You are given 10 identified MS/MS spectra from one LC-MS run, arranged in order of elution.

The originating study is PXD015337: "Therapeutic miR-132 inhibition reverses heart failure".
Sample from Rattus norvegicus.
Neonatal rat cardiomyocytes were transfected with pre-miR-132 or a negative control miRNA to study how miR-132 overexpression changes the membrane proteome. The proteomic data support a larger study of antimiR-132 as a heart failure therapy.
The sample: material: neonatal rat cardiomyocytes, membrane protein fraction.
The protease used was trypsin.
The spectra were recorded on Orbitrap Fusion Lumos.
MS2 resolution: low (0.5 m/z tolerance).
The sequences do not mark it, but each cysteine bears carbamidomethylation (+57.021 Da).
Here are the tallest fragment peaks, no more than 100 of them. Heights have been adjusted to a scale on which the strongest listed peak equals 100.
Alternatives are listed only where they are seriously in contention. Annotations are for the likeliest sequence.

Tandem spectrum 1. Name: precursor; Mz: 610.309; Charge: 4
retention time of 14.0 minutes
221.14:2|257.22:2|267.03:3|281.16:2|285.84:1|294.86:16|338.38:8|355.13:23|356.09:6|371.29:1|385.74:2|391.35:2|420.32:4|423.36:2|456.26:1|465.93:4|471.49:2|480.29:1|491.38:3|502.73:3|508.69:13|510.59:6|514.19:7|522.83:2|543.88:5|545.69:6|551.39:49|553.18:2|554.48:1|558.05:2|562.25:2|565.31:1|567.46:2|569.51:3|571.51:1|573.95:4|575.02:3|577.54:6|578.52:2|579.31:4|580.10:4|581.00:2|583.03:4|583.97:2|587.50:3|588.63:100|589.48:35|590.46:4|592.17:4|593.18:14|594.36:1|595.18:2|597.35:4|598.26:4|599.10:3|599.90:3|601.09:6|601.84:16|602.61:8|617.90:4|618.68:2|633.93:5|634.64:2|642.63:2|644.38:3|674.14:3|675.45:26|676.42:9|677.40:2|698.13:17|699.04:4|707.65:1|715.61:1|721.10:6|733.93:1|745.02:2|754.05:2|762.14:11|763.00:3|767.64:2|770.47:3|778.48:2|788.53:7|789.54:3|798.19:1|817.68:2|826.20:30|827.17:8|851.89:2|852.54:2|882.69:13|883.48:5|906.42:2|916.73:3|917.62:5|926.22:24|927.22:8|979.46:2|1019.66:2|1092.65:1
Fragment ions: 420.32 is y4; 491.38 is y5; 588.63 is y6; 675.45 is y7; 338.38 is y7^2+; 788.53 is y8; 633.93 is b11^2+; 698.13 is b12^2+; 762.14 is b13^2+; 508.69 is b13^3+; 826.20 is b14^2+; 551.39 is b14^3+; 882.69 is b15^2+; 926.22 is b16^2+; 770.47 is y8-H2O; 589.48 is y6 isotope; 676.42 is y7 isotope; 789.54 is y8 isotope
Best hit: STRLEQHSQQAQQQLSPATSGR
P(correct): 99%
Close rivals: none
Matched intensity: 55%
Protein match: Torsin-1A-interacting protein 1 (Tor1aip1, Q5PQX1)
Residues: 127-148
Residues whose order the peaks leave open: S1-A11, T19-R22

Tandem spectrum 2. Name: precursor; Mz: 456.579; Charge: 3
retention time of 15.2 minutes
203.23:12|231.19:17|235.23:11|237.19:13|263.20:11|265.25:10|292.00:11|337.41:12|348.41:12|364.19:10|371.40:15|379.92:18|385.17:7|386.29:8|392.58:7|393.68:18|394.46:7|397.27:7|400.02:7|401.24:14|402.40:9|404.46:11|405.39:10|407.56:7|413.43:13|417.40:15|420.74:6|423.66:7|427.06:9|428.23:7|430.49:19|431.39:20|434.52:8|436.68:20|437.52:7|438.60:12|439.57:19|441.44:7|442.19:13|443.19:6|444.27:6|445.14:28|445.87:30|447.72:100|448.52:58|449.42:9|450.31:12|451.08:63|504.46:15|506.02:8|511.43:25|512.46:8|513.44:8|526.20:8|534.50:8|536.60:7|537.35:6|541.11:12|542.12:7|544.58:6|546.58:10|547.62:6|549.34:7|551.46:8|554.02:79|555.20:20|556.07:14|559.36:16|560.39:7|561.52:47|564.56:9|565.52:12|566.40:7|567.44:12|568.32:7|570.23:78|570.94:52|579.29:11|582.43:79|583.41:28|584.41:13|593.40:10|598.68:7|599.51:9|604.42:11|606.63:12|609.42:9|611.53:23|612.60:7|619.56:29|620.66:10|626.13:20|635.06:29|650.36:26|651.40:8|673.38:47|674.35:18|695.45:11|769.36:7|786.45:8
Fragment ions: 397.27 is y3; 511.43 is y4; 582.43 is y5; 292.00 is y5^2+; 695.45 is y6; 348.41 is y6^2+; 606.63 is y10^2+; 559.36 is b4; 673.38 is b5; 337.41 is b5^2+; 786.45 is b6; 611.53 is b10^2+; 512.46 is y4 isotope; 560.39 is b4 isotope; 583.41 is y5 isotope; 674.35 is b5 isotope
Best hit: RLCENIANHLK
P(correct): 99%
Close rivals: none
Matched intensity: 19%
Protein match: Catalase (Cat, P04762)
Residues: 458-468
Residues whose order the peaks leave open: L2-E4, H9-L10

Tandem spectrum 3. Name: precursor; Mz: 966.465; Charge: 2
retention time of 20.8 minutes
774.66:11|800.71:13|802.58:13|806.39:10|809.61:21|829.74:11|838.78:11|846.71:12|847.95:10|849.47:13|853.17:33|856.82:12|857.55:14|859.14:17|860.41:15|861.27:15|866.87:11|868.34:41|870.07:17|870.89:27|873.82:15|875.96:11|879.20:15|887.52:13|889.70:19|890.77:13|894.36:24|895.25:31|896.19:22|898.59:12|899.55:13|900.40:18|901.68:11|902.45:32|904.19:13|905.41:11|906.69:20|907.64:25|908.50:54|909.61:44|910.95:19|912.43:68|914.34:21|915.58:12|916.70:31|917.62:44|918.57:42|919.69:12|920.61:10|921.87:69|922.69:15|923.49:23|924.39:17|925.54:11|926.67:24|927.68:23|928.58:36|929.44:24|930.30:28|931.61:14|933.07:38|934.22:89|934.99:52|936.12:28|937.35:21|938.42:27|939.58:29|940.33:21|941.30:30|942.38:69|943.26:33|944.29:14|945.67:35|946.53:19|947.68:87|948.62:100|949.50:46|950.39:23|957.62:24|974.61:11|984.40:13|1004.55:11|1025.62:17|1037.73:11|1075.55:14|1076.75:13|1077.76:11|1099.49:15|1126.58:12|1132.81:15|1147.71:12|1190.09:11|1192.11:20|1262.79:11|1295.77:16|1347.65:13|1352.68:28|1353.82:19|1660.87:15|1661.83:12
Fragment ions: 806.39 is y6; 1075.55 is y9; 1295.77 is y11; 1352.68 is y12; 809.61 is y14^2+; 853.17 is y15^2+; 902.45 is y16^2+; 857.55 is b8; 1025.62 is b10; 1126.58 is b11; 1660.87 is b15; 957.62 is p-H2O^2+; 1353.82 is y12 isotope; 1661.83 is b15 isotope
Best hit: KVSHQGYGPATEFEEPR
P(correct): 90%
Close rivals: none
Matched intensity: 11%
Protein match: Alpha-2-macroglobulin receptor-associated protein (Lrpap1, Q99068)
Residues: 243-259
Residues whose order the peaks leave open: H4-Q5, Y7-G8, P9-A10, E12-E15, P16-R17

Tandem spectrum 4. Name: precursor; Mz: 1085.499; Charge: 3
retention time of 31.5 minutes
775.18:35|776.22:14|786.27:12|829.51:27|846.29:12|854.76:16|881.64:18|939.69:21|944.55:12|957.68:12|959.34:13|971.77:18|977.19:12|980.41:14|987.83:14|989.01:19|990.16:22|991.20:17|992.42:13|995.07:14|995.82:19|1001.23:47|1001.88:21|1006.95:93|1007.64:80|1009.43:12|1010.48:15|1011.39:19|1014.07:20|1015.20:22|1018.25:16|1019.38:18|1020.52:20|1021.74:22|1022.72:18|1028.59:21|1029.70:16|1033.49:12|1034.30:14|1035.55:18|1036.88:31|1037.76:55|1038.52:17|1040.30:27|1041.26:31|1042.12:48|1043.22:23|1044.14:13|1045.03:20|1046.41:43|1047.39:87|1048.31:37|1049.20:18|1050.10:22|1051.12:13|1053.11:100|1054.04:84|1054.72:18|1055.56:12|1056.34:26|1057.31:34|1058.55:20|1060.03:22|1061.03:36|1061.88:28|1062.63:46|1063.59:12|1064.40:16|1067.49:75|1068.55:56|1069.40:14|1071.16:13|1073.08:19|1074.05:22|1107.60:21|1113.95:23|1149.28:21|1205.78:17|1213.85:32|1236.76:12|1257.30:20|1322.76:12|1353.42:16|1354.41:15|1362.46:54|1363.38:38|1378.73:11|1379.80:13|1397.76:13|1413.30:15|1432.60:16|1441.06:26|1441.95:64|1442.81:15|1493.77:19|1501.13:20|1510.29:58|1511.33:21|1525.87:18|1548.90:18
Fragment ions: 944.55 is y8; 1107.60 is y9; 881.64 is y15^2+; 1149.28 is y20^2+; 1257.30 is y22^2+; 1362.46 is y24^2+; 1441.06 is y26^2+; 1006.95 is y27^3+; 1378.73 is b13; 1493.77 is b14; 1010.48 is b19^2+; 829.51 is y7 or b8; 1213.85 is y21^2+ or b22^2+
Best hit: VHHGTPLSEAPHDDAHGNFQYDHEAFLGR
P(correct): 90%
Close rivals: none
Matched intensity: 14%
Residues whose order the peaks leave open: V1-H2, G4-T5, P6-L7, S8-E9, A10-D13, A15-F19, D22-R29

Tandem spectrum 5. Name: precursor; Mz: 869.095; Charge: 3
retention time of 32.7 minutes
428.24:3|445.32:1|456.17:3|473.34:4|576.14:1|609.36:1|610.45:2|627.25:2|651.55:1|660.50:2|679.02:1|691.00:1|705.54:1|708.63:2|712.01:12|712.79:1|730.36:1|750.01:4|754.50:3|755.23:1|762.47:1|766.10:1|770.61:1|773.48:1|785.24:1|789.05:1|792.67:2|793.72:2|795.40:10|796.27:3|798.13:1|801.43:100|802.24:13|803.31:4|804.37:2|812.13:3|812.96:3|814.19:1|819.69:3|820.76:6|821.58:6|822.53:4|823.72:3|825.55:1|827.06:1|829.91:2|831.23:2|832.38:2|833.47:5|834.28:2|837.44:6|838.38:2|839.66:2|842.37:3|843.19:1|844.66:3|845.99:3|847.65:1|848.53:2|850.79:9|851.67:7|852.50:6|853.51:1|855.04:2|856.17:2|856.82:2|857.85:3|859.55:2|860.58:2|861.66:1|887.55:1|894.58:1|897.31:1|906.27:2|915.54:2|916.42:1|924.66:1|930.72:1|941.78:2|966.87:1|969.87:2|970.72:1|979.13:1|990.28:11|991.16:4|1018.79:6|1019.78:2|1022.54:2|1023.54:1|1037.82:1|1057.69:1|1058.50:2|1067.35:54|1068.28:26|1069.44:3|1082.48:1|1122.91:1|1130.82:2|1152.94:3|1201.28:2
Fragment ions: 795.40 is y9; 1022.54 is y12; 708.63 is y16^2+; 941.78 is y22^2+; 990.28 is y23^2+; 1018.79 is y24^2+; 1067.35 is y25^2+; 712.01 is y25^3+; 1152.94 is y27^2+; 801.43 is y28^3+; 473.34 is b5; 627.25 is b7; 796.27 is y9 isotope; 1023.54 is y12 isotope
Best hit: GFPGNPGPPGSPGAAGHQGAVGSPGPAGPR
P(correct): 90%
Close rivals: none
Matched intensity: 49%
Protein match: Collagen alpha-1(III) chain (Col3a1, P13941)
Residues: 1109-1138
Residues whose order the peaks leave open: G1-F2, G4-N5, P9-A14, A15-Q18, G19-V21, G22-R30

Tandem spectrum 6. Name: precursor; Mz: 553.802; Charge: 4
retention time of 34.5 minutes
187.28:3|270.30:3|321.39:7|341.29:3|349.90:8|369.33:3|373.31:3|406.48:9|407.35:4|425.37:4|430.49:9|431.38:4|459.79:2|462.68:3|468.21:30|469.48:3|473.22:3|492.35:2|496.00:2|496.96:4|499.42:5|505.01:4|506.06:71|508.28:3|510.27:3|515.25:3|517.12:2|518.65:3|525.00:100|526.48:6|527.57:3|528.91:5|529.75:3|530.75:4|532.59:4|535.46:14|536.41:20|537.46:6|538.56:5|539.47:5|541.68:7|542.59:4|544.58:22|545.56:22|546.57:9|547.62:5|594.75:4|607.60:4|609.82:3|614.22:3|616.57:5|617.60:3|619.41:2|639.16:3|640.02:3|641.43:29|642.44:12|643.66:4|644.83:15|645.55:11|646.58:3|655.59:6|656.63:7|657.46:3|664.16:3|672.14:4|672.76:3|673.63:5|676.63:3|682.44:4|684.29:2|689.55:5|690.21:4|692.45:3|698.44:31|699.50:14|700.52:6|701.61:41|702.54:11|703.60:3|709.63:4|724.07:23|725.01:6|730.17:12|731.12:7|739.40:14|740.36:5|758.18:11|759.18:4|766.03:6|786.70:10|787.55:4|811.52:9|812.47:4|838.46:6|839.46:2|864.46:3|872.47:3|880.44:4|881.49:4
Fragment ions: 544.58 is y5; 641.43 is y6; 349.90 is y7^2+; 811.52 is y8; 406.48 is y8^2+; 644.83 is b12^2+; 430.49 is b12^3+; 701.61 is b13^2+; 468.21 is b13^3+; 758.18 is b14^2+; 506.06 is b14^3+; 786.70 is b15^2+; 525.00 is b15^3+; 698.44 is y7 or y14^2+; 642.44 is y6 isotope; 812.47 is y8 isotope
Best hit: HRLTHGDSPSEALIGPLGQVK
P(correct): 99%
Close rivals: none
Matched intensity: 48%
Protein match: Extended synaptotagmin-1 (Esyt1, Q9Z1X1)
Residues: 940-960
Residues whose order the peaks leave open: H1-A12, L17-K21

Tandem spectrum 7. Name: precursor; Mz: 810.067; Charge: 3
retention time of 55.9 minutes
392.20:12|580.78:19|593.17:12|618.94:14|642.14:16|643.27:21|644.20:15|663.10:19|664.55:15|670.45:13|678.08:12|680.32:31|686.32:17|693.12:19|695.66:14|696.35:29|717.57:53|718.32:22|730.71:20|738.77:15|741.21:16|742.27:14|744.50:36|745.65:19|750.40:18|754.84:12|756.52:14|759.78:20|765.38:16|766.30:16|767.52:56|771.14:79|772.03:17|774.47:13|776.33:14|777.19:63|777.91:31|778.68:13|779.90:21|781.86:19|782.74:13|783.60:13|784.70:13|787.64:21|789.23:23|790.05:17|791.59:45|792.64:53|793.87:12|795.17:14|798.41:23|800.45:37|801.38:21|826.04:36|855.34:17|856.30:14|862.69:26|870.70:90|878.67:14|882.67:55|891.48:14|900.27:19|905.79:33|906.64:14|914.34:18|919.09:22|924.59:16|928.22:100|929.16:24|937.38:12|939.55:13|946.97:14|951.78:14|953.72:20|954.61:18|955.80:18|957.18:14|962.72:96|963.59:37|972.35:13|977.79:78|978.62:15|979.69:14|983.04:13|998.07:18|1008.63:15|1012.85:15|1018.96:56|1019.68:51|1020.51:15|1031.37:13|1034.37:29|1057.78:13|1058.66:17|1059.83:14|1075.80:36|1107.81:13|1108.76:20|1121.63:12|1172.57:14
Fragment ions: 1058.66 is y10; 663.10 is y12^2+; 744.50 is y13^2+; 826.04 is y14^2+; 882.67 is y15^2+; 962.72 is y16^2+; 1018.96 is y17^2+; 1075.80 is y18^2+; 717.57 is y18^3+; 392.20 is b3; 870.70 is b14^2+; 928.22 is b15^2+; 1059.83 is y10 isotope
Best hit: YDLLCLYYHEPVSSDKVAQK
P(correct): 99%
Close rivals: none
Matched intensity: 25%
Protein match: Calsequestrin-2 (Casq2, P51868)
Residues: 49-68
Residues whose order the peaks leave open: Y1-D2, H9-E10, P11-S14, K16-K20

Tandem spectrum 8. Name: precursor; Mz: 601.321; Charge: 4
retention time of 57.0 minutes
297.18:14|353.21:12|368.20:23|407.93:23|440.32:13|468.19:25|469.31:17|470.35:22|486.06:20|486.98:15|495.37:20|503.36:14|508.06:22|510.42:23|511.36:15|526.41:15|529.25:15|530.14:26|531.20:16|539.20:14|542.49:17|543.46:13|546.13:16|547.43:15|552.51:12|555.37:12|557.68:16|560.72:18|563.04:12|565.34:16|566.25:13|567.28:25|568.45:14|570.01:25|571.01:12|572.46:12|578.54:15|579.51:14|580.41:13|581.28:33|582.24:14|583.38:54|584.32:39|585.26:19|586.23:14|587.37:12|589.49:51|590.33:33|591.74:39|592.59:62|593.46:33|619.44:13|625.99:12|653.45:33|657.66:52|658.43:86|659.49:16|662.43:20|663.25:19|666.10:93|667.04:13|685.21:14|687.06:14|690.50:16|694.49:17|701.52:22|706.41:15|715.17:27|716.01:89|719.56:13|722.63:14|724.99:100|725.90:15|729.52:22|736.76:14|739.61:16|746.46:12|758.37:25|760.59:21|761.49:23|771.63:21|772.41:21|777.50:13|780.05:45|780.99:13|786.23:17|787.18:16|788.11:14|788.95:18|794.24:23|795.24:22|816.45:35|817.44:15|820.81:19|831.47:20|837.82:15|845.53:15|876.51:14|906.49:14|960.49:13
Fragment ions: 589.49 is y5; 666.10 is b12^2+; 701.52 is b13^2+
Best hit: LTAAPFITREVMADLALPMADR
P(correct): 85%
Close rivals: none
Matched intensity: 7%
Residues whose order the peaks leave open: L1-M12, D14-L17, P18-R22

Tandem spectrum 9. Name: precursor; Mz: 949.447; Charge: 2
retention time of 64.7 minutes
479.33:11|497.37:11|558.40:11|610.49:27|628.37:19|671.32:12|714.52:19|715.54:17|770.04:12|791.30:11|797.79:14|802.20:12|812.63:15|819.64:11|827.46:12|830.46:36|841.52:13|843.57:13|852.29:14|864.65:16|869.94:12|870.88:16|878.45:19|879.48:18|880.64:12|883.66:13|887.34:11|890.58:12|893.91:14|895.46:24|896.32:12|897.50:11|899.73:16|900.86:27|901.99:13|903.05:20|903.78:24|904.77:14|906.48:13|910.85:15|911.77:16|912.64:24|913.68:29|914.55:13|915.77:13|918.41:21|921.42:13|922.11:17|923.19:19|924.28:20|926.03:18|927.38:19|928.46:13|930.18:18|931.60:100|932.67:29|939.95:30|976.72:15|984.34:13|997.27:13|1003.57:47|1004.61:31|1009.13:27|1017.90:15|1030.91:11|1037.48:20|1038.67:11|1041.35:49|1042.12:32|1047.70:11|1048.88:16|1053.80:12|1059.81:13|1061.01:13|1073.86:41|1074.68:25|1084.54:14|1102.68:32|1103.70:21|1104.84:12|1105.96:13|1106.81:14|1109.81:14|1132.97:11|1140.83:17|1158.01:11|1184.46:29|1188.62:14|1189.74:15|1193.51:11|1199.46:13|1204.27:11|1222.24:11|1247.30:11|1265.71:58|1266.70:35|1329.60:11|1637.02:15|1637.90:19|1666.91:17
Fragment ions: 558.40 is y5; 714.52 is y7; 843.57 is y8; 1003.57 is y9; 1102.68 is y10; 1265.71 is y11; 1637.90 is y15; 819.64 is y15^2+; 895.46 is b8; 1184.46 is b10; 1037.48 is b9-H2O; 939.95 is p-H2O^2+; 896.32 is b8 isotope; 1004.61 is y9 isotope; 1038.67 is b9-H2O isotope; 1103.70 is y10 isotope; 1266.70 is y11 isotope
Best hit: MEDSGIYVCEGVNLVGR
P(correct): 90%
Close rivals: none
Matched intensity: 23%
Protein match: Vascular cell adhesion protein 1 (Vcam1, P29534)
Residues: 283-299
Residues whose order the peaks leave open: M1-E2, D3-I6, G11-V12, N13-R17

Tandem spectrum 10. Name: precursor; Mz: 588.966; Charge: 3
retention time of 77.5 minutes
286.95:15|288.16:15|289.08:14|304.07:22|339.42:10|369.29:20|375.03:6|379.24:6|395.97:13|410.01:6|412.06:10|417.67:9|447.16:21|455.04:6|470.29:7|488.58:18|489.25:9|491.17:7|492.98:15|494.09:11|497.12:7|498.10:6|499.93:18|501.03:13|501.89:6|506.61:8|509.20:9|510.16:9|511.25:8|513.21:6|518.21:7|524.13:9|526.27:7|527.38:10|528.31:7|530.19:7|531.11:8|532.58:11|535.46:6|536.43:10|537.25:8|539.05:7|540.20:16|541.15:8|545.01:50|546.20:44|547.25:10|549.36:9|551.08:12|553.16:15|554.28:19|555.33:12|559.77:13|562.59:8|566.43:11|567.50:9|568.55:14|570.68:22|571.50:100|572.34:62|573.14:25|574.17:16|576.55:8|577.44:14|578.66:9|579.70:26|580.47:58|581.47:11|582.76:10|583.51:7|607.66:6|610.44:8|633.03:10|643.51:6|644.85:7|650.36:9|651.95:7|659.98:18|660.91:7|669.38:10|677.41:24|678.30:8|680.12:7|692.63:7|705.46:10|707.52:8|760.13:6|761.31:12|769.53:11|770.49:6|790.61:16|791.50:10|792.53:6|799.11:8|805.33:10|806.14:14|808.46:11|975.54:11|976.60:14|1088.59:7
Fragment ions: 447.16 is y4; 677.41 is y6; 580.47 is y11^2+; 518.21 is b5; 975.54 is b10; 488.58 is b10^2+; 1088.59 is b11; 545.01 is b11^2+; 610.44 is b12^2+; 659.98 is b13^2+; 678.30 is y6 isotope
Best hit: IAEGFSDAALIMVDNAK
P(correct): 90%
Close rivals: none
Matched intensity: 17%
Protein match: ER membrane protein complex subunit 8 (Emc8, Q5FVL2)
Residues: 112-128
Residues whose order the peaks leave open: I1-F5, D7-L10, D14-K17